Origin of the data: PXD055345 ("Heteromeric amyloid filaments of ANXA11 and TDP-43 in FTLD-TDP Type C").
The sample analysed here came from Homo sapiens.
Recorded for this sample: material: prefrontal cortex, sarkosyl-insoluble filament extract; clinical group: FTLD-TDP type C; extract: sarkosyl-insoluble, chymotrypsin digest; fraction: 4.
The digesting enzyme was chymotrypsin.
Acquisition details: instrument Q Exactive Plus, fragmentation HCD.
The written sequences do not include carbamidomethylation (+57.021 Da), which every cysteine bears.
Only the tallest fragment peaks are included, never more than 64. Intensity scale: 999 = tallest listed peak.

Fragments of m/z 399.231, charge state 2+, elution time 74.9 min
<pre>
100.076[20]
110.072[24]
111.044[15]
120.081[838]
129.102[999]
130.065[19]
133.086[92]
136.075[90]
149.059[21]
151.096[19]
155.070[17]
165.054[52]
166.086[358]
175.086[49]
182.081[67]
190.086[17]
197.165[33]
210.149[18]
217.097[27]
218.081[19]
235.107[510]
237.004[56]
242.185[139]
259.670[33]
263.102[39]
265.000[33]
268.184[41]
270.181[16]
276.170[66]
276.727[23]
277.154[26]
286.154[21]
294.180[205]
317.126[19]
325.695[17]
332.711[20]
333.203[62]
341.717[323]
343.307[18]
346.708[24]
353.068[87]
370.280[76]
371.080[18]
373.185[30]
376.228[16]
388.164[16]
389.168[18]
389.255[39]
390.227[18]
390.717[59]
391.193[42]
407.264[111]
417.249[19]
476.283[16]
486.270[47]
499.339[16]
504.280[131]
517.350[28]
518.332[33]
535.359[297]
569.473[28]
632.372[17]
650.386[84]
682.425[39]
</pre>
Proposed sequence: FSVGLKF
ID confidence: 0.99
Also possible: none
Share of listed intensity explained: 48%
Protein match: Serum paraoxonase/arylesterase 2 (PON2, Q15165)
Residues: 65-71
Measured neutral mass: 796.447 Da
Order not shown by the fragments: V3-G4
Fragment matches:
y1	166.086
y2	294.180
y3	407.264
y6	650.386
y6++	325.695
b2	235.107
b4	391.193
b5	504.280
b6	632.372
y2-H2O	276.170
y2-NH3	277.154
y3-H2O	389.255
b2-H2O	217.097
b4-H2O	373.185
b5-H2O	486.270
a5	476.283
prec-H2O++	390.227
prec-NH3++	390.717
int LK	242.185
int VGL	270.181
Imm-F	120.081